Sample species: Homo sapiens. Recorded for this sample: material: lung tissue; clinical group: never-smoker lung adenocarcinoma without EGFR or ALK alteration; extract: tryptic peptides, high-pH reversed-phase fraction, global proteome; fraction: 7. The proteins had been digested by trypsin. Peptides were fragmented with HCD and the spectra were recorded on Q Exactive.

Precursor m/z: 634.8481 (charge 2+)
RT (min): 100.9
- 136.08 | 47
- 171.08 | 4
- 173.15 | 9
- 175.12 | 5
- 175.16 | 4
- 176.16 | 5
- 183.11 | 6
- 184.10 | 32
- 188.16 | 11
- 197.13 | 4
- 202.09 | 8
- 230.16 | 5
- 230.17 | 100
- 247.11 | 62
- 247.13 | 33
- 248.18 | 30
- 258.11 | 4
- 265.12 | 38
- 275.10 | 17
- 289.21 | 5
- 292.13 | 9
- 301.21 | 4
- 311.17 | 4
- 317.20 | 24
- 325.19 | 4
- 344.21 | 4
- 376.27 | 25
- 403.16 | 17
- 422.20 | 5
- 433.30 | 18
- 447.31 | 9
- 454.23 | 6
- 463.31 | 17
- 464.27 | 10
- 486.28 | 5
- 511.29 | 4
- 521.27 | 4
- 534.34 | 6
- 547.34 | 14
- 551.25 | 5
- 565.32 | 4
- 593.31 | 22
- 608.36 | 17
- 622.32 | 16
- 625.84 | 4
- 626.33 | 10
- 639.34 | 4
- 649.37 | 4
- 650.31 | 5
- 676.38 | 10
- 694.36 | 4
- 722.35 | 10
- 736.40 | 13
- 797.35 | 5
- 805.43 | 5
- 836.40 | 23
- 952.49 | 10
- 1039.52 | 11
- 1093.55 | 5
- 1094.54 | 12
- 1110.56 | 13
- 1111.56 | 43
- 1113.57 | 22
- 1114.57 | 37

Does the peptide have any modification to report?
Yes, namely a TMT 6/10/11-plex tag on the N-terminus and a TMT 6/10/11-plex tag on K7.

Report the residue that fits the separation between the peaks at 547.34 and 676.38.
Observed 129.04, residue mass 129.04, matched to glutamate (E).

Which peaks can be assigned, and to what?
y1 376.27, y2 433.30, y3 547.34, y4 676.38, y5 805.43, y6 952.49, b1 317.20, b2 464.27, b3 593.31, b4 722.35, b5 836.40, a1 289.21, a3 565.32, a4 694.36, parent-18(2+) 625.84, parent-17(2+) 626.33, intact tag 230.17

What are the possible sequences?
(tmt)-SFEENGK(tmt)
Posterior probability: 99%